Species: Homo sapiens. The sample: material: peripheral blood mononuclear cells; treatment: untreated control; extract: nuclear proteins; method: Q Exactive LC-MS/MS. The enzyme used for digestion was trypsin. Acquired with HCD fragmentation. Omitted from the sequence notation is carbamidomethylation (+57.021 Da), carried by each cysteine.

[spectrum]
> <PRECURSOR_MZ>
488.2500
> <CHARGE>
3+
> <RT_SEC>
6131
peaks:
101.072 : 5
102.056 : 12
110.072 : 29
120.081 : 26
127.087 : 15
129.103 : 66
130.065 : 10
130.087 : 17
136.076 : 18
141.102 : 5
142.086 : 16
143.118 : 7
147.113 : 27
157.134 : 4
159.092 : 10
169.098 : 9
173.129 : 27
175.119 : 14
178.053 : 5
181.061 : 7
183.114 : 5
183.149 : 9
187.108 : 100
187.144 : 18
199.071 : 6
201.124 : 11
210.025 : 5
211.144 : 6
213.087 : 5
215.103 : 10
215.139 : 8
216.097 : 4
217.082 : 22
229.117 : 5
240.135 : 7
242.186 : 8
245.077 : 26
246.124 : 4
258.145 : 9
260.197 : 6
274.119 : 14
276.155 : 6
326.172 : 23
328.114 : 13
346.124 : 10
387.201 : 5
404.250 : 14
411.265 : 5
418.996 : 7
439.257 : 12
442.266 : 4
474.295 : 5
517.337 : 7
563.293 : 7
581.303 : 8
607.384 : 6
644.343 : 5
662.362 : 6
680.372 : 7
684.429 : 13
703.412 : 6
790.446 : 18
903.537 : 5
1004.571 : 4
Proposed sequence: DVDETISWIKEK - 0.90
Modified residues: none
Molecular formula: C65H103N15O23
Mass error: -4.7 ppm
Matched intensity: 43%
Backbone bonds with an ion: 9 of 11
Taxon: Homo sapiens
Stretches of unproven order: D1-V2, D3-E4
Interpreted peaks:
y1	147.113
y2	276.155
y3	404.250
y4	517.337
y5	703.412
y6	790.446
y7	903.537
y8	1004.571
b2	215.103
y1-H2O	129.103
y1-NH3	130.087
y2-H2O	258.145
y2-NH3²⁺	130.065
a2	187.108
int. DET-H2O	328.114
int. DET	346.124
int. ISW	387.201
E immonium	102.056
W immonium	159.092